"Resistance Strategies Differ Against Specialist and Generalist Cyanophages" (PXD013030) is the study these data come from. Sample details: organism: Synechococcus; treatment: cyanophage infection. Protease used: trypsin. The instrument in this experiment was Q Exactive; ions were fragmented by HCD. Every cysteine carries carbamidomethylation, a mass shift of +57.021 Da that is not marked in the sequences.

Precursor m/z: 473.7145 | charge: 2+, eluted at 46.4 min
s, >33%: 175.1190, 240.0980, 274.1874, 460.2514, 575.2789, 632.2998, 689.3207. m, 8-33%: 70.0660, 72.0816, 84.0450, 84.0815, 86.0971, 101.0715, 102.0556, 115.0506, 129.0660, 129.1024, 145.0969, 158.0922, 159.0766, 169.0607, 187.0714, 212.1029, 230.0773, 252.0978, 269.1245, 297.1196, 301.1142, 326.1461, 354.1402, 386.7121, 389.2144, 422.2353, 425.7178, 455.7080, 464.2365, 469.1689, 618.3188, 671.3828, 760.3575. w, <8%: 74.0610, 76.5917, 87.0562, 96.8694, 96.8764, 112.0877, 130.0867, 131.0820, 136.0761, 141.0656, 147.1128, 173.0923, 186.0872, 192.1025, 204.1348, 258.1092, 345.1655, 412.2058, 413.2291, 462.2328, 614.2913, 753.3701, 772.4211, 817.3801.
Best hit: EGAGGDADVR
Reliability: very high
PTMs: none
Elemental formula: C36H59N13O17
Calculated monoisotopic mass: 945.4152 Da
Error: -0.8 ppm
Backbone bonds with an ion: 9 of 9
Observed mass: 945.414 Da
Termini: one end was not made by the enzyme
Order taken from the database: none
Peak assignments:
Imm-V	72.0816
Imm-E-H2O	84.0450
internal GG-CO	87.0562
internal GA-CO	101.0715
a1	102.0556
Imm-R-NH3	112.0877
internal GG	115.0506
internal GA	129.0660
y1-NH3	158.0922
a2	159.0766
b2-H2O	169.0607
y1	175.1190
internal GAG	186.0872
b2	187.0714
internal GGD	230.0773
b3-H2O	240.0980
b3	258.1092
y2	274.1874
b4-H2O	297.1196
internal AGGD	301.1142
y7++	345.1655
b5-H2O	354.1402
y3	389.2144
y4	460.2514
b6-H2O	469.1689
y5	575.2789
y6-H2O	614.2913
y6	632.2998
y7	689.3207
y8	760.3575
y9	817.3801